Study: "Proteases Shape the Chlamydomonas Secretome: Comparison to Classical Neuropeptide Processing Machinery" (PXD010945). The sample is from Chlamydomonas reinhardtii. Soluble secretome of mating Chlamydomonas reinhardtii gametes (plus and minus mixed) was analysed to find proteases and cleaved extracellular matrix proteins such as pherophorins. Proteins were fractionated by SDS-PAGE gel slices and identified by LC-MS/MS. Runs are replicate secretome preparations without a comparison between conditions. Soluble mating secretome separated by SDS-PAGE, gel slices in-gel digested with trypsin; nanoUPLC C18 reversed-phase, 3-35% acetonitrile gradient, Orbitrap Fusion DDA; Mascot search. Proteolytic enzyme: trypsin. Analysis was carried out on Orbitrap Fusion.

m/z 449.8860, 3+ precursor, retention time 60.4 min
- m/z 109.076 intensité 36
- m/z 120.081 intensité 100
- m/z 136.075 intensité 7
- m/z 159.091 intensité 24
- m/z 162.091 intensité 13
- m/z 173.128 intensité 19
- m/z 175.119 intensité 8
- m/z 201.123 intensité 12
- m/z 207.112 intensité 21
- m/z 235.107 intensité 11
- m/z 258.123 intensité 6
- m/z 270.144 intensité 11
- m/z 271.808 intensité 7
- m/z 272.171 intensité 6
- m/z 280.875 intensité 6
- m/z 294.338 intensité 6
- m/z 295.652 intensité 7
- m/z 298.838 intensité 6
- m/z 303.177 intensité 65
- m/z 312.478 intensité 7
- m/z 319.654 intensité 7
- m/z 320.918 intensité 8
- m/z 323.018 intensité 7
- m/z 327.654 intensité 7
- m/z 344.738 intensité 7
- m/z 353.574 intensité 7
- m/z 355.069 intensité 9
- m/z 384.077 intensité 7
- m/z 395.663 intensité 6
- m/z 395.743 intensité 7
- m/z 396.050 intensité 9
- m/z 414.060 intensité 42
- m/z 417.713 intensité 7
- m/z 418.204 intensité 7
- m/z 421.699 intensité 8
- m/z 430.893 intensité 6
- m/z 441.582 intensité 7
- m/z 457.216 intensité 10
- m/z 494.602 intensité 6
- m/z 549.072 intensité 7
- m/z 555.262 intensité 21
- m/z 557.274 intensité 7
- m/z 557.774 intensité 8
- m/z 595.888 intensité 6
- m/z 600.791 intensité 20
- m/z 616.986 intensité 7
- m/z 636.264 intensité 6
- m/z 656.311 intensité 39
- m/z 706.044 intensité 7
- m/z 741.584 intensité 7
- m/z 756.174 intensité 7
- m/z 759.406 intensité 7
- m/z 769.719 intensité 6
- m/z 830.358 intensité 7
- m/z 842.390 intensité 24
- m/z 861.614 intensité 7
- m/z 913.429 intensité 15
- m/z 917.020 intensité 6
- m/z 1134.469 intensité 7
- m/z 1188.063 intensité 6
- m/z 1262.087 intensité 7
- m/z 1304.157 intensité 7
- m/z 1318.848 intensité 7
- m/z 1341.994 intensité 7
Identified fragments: {"imm F": 120.081, "imm W": 159.091, "int(SL-CO)": 173.128, "y1": 175.119, "int(SL)": 201.123, "a2": 207.112, "b2": 235.107, "int(AW)": 258.123, "y2": 303.177, "y5-H2O++": 319.654, "y3": 418.204, "y6++": 421.699, "y7++": 457.216, "y4": 555.262, "y9++": 557.274, "y9++ 13C": 557.774, "y10++": 600.791, "y5": 656.311, "y6": 842.390, "y7": 913.429}
Possible identities:
1. FSSLAWTHDQR [almost certain]
Modified residues: none
Molecular formula: C60H86N18O18
Explained intensity: 54%
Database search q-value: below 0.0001
Measured neutral mass: 1346.636 Da
Stretches of unproven order: S3-L4